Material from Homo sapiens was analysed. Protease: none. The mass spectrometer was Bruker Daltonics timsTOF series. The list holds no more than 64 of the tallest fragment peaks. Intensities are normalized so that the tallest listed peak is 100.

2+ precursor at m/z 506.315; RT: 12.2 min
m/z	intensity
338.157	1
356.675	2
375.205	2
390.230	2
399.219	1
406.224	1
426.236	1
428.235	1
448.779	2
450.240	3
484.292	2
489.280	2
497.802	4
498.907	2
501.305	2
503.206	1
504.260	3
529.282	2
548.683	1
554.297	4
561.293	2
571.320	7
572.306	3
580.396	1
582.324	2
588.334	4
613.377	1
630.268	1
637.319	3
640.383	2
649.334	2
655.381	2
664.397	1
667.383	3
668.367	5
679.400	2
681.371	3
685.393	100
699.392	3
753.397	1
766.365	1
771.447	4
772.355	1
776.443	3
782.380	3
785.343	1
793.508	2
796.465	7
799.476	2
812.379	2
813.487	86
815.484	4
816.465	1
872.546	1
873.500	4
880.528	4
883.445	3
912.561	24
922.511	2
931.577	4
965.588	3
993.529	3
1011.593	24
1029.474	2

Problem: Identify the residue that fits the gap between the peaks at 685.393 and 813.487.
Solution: Gap 128.094: lysine (K), residue mass 128.095.

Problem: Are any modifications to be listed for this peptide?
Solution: No, none to report.

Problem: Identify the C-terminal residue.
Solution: It is leucine or isoleucine (L/I).

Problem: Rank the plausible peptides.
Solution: VVKPRVNSL
Estimated confidence: firm

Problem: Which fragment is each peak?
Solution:
  497.802 parent-NH3++
  554.297 int PRVNS
  571.320 y5-NH3
  580.396 b5
  588.334 y5
  667.383 y6-H2O
  668.367 y6-NH3
  685.393 y6
  776.443 b7-NH3
  793.508 b7
  796.465 y7-NH3
  813.487 y7
  880.528 b8
  912.561 y8

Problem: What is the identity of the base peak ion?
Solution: Peak m/z 685.393 -> y6: the last 6 residues (PRVNSL), charge 1+.

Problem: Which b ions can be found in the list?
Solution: b5, b7 and b8.

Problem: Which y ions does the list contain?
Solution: y5, y6, y7 and y8.

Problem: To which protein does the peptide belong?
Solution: G-patch domain and KOW motifs-containing protein (GPKOW, Q92917), residues 190 to 198.